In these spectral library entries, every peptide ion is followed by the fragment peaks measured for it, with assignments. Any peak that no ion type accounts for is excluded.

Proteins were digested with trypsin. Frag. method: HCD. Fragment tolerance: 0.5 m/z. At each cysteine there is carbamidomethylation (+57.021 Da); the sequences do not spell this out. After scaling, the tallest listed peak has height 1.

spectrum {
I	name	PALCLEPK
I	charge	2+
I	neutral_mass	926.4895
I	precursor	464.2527
129.12 -- 0.387 "y1-18", 141.15 -- 0.652 "a2", 147.14 -- 0.311 "y1", 169.10 -- 0.511 "b2",
226.16 -- 0.288 "y2-18", 244.23 -- 1.000 "y2", 254.10 -- 0.115 "a3", 282.14 -- 0.102 "b3",
355.23 -- 0.265 "y3-18", 356.04 -- 0.046 "y3-18 iso1", 373.21 -- 0.048 "y3", 442.24 -- 0.143 "b4",
646.26 -- 0.092 "y5", 759.53 -- 0.135 "y6", 830.53 -- 0.124 "y7"
}
Chance of being right: 99%